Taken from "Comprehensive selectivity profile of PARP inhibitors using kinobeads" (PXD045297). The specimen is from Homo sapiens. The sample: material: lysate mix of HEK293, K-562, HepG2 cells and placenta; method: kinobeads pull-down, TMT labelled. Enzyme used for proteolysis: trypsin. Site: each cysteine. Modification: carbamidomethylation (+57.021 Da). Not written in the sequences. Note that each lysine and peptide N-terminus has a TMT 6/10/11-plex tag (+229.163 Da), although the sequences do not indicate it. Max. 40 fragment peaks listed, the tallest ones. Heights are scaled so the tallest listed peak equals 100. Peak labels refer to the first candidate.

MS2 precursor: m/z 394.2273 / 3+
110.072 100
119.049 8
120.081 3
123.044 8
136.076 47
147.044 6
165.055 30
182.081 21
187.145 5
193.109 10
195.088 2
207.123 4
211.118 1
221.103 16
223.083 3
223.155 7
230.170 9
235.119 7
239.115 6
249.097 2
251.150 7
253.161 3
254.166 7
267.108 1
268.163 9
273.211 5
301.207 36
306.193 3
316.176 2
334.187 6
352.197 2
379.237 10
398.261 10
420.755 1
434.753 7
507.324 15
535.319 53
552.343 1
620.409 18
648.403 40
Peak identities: imm(H) = 110.07; imm(Y) = 136.08; y1 = 182.08; internal PH-CO = 207.12; internal HT-CO = 211.12; internal HT-H2O = 221.10; internal HL-CO = 223.16; intact tag = 230.17; internal PH = 235.12; internal HT = 239.12; internal HL = 251.15; b3++ = 268.16; a1 = 273.21; b1 = 301.21; internal LHT-H2O = 334.19; internal LHT = 352.20; b2 = 398.26; b6-H2O++ = 434.75; a3 = 507.32; b3 = 535.32; a4 = 620.41; b4 = 648.40
Sequence: APHLHTLY (90%)
Modifications: only the fixed ones
Molecular formula: C53[13C]4H86N13[15N]O13
Theoretical neutral mass: 1179.6603 Da
Mass error: -0.2 ppm
Intensity explained: 80%
Source protein: Cyclin-G-associated kinase (GAK, O14976)
Position in protein: 479-486
Species: Homo sapiens
Precursor neutral mass: 1179.660 Da